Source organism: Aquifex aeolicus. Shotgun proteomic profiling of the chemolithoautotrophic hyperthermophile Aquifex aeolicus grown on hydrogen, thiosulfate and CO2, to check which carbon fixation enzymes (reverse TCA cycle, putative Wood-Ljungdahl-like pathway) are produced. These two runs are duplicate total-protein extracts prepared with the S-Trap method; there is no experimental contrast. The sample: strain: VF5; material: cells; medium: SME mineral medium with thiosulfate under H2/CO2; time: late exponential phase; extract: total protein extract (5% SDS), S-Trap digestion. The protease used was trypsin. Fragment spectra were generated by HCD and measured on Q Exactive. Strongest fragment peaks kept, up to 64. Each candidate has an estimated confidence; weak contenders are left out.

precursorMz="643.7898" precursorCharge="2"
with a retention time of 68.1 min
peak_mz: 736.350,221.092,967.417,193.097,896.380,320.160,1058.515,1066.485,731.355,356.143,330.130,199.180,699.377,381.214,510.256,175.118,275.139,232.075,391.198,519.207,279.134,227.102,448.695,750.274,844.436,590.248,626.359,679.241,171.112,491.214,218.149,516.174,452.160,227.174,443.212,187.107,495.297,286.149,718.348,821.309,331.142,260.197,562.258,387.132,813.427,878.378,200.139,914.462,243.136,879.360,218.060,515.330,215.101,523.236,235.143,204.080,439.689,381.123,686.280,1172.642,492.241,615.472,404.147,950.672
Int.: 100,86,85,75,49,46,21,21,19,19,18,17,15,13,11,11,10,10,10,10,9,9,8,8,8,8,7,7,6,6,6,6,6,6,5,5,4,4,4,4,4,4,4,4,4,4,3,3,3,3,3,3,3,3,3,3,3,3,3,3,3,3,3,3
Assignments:
218.149: y2 +AK
381.214: y3 +Y
510.256: y4 +E
736.350: y6 +PE
896.380: y7 +C[Carbamidomethyl]
448.695: y7++
967.417: y8 +A
1066.485: y9 +V
221.092: b2 +GY
320.160: b3 +V
391.198: b4 +A
200.139: y2-H2O
492.241: y4-H2O
878.378: y7-H2O
879.360: y7-NH3
439.689: y7-H2O++
193.097: a2
171.112: VA internal
204.080: AC[Carbamidomethyl]-CO internal
227.102: PE internal
232.075: AC[Carbamidomethyl] internal
331.142: VAC[Carbamidomethyl] internal
356.143: PEE internal
387.132: C[Carbamidomethyl]PE internal
516.174: C[Carbamidomethyl]PEE internal
519.207: PEEY internal
590.248: PEEYA internal
What it could be:
1. GYVAC[Carbamidomethyl]PEEYAK, high
Modified residues: carbamidomethylation on C5 | Elemental formula: C57H83N13O19S | Error: +0.1 ppm | Share of listed intensity explained: 71% | Bond coverage: 7 of 10 | From protein: Probable aspartate/prephenate aminotransferase (aspC, O67781) | Species: Aquifex aeolicus | Measured neutral mass: 1285.565 Da | Cleavage: one end was not made by the enzyme